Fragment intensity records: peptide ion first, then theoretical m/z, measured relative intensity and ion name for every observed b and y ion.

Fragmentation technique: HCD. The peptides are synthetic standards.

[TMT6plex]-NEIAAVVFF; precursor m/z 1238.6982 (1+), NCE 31
- 344.213:50 [b1]
- 473.256:350 [b2]
- 586.340:360 [b3]
- 657.377:539 [b4]
- 728.414:999 [b5]
- 827.482:839 [b6]
- 926.551:460 [b7]
- 1073.619:90 [b8]

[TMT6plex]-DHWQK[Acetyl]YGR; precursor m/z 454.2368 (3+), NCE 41
- 175.119:170 [y1]
- 232.140:140 [y2]
- 241.632:60 [b2++]
- 334.671:40 [b3++]
- 345.197:999 [b1]
- 395.204:230 [y3]
- 398.701:20 [b4++]
- 482.256:649 [b2]
- 483.753:10 [b5++]
- 565.309:260 [y4]
- 668.335:40 [b3]
- 693.368:170 [y5]
- 796.394:30 [b4]
- 879.447:60 [y6]

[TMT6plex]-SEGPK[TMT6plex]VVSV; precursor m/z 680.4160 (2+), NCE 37
- 205.118:40 [y2]
- 317.202:200 [b1]
- 446.245:370 [b2]
- 479.292:480 [b5++]
- 503.266:130 [b3]
- 528.826:999 [b6++]
- 578.361:929 [b7++]
- 621.877:390 [b8++]
- 857.566:80 [y6]
- 914.587:160 [y7]
- 957.577:10 [b5]
- 1043.630:60 [y8]
- 1056.645:20 [b6]

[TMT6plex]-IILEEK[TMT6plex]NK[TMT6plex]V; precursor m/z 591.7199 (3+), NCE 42
- 343.254:999 [b1]
- 456.338:545 [b2]
- 473.826:164 [y4++]
- 475.344:164 [y2]
- 538.347:200 [y5++]
- 569.422:254 [b3]
- 589.387:236 [y3]
- 592.886:54 [b6++]
- 602.869:109 [y6++]
- 649.908:54 [b7++]
- 659.411:272 [y7++]
- 698.465:236 [b4]
- 715.953:381 [y8++]
- 827.508:182 [b5]
- 946.645:36 [y4]
- 1075.688:36 [y5]
- 1204.730:54 [y6]
- 1317.814:36 [y7]

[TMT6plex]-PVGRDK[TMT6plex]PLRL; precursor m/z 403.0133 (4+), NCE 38
- 132.102:182 [y1]
- 249.674:182 [y4++]
- 288.203:212 [y2]
- 320.211:272 [b4++]
- 327.223:151 [b1]
- 371.238:878 [b6+++]
- 377.724:726 [b5++]
- 395.254:30 [y8+++]
- 401.287:212 [y3]
- 403.589:121 [b7+++]
- 426.291:726 [b2]
- 428.303:848 [y5++]
- 441.283:999 [b8+++]
- 483.313:394 [b3]
- 485.816:575 [y6++]
- 498.340:939 [y4]
- 556.353:121 [b6++]
- 661.421:91 [b8++]
- 754.441:91 [b5]

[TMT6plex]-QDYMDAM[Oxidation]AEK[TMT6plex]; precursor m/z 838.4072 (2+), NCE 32
- 358.229:350 [b1]
- 376.276:519 [y1]
- 473.256:999 [b2]
- 505.318:200 [y2]
- 576.355:280 [y3]
- 636.319:290 [b3]
- 723.391:50 [y4]
- 767.360:210 [b4]
- 794.428:210 [y5]
- 882.386:989 [b5]
- 909.455:60 [y6]
- 953.424:250 [b6]
- 1040.495:40 [y7]
- 1100.459:60 [b7]
- 1171.496:30 [b8]
- 1203.559:120 [y8]
- 1300.539:70 [b9]
- 1318.586:80 [y9]

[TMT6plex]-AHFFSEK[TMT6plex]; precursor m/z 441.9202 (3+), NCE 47
- 219.637:100 [b2++]
- 301.207:999 [b1]
- 376.276:240 [y1]
- 438.266:739 [b2]
- 505.318:80 [y2]
- 585.335:30 [b3]
- 592.350:140 [y3]
- 739.419:20 [y4]

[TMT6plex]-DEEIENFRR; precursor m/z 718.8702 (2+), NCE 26
- 175.119:999 [y1]
- 345.197:220 [b1]
- 474.240:90 [b2]
- 478.288:20 [y3]
- 546.775:420 [y8++]
- 592.331:130 [y4]
- 603.282:90 [b3]
- 631.814:180 [b8++]
- 716.366:40 [b4]
- 721.374:20 [y5]
- 834.458:70 [y6]
- 845.409:130 [b5]
- 959.452:40 [b6]
- 963.501:50 [y7]
- 1092.543:150 [y8]
- 1106.520:30 [b7]
- 1262.621:639 [b8]

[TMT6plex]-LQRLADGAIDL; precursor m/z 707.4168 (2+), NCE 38
- 132.102:60 [y1]
- 247.129:170 [y2]
- 343.254:80 [b1]
- 360.213:10 [y3]
- 406.271:60 [b5++]
- 463.785:999 [b6++]
- 471.313:40 [b2]
- 492.295:200 [b7++]
- 527.814:480 [b8++]
- 584.356:210 [b9++]
- 627.414:30 [b3]
- 641.869:869 [b10++]
- 811.535:20 [b5]
- 926.562:90 [b6]
- 983.584:50 [b7]
- 1054.621:150 [b8]
- 1071.579:30 [y10]
- 1167.705:20 [b9]
- 1282.732:20 [b10]

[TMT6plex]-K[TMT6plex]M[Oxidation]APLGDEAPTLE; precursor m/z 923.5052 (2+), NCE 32
- 148.060:50 [y1]
- 261.145:280 [y2]
- 362.192:50 [y3]
- 459.245:729 [y4]
- 530.282:80 [y5]
- 536.833:40 [b6++]
- 587.428:150 [b1]
- 594.347:659 [b7++]
- 658.868:769 [b8++]
- 694.386:999 [b9++]
- 734.464:50 [b2]
- 742.913:140 [b10++]
- 793.437:400 [b11++]
- 805.501:110 [b3]
- 849.979:100 [b12++]
- 1015.637:50 [b5]
- 1041.510:10 [y10]
- 1072.659:20 [b6]
- 1187.686:90 [b7]
- 1316.728:140 [b8]
- 1387.766:240 [b9]

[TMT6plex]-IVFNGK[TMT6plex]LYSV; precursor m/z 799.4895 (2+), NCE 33
- 205.118:30 [y2]
- 343.254:999 [b1]
- 368.182:10 [y3]
- 442.323:639 [b2]
- 559.360:440 [b6++]
- 589.391:240 [b3]
- 615.902:749 [b7++]
- 697.434:989 [b8++]
- 703.434:160 [b4]
- 740.950:619 [b9++]
- 760.456:50 [b5]
- 838.524:40 [y5]
- 895.545:180 [y6]
- 1009.588:180 [y7]
- 1117.713:20 [b6]
- 1156.656:370 [y8]
- 1230.797:10 [b7]
- 1255.725:420 [y9]